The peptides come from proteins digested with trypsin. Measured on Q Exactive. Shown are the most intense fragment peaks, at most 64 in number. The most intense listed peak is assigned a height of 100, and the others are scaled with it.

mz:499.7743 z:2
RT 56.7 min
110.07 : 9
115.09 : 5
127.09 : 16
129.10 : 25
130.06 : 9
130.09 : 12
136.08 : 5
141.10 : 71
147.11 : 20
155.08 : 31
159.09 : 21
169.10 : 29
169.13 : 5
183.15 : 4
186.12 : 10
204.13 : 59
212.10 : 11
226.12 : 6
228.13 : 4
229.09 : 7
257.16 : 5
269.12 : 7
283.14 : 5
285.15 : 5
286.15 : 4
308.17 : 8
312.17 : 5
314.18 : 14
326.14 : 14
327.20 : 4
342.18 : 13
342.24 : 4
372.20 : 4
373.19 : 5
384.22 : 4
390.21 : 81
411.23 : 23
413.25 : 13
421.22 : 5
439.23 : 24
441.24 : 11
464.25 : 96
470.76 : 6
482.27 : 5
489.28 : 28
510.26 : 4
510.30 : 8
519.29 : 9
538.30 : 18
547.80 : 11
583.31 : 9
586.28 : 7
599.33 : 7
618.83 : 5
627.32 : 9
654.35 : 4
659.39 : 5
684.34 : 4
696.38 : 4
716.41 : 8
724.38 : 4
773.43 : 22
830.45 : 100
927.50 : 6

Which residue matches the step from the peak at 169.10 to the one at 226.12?
They sit 57.02 apart, and that matches glycine (G) (residue mass 57.02).

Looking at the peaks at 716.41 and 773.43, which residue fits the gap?
A residue mass of 57.02, that of glycine (G), matches the observed gap of 57.02.

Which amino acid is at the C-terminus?
Lysine (K).

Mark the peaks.
127.09 [internal-PG-CO], 129.10 [y1-H2O], 130.09 [y1-NH3], 141.10 [a2], 147.11 [y1], 155.08 [internal-PG], 159.09 [immonium W], 169.10 [b2], 186.12 [y2-H2O], 204.13 [y2], 212.10 [internal-PGG], 226.12 [b3], 228.13 [internal-GGI], 229.09 [internal-GGGG], 269.12 [internal-PGGG], 283.14 [b4], 285.15 [internal-GGGI], 286.15 [internal-VW], 326.14 [internal-PGGGG], 327.20 [internal-GGIV], 372.20 [y3-H2O], 373.19 [y3-NH3], 390.21 [y3], 439.23 [internal-PGGGGI], 464.25 [y10^2], 482.27 [a7], 489.28 [y4], 510.26 [b7], 659.39 [y6], 716.41 [y7], 773.43 [y8], 830.45 [y9], 927.50 [y10]

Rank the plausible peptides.
APGGGGIVWGK (confidence 99%)

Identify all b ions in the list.
b2, b3, b4 and b7.

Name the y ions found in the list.
y1, y2, y3, y4, y6, y7, y8, y9 and y10.

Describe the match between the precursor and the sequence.
Theoretical m/z 499.7745; mass error -0.5 ppm.

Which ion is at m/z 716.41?
The signal at m/z 716.41 corresponds to y7, namely the last 7 residues (GGIVWGK), charge 1+.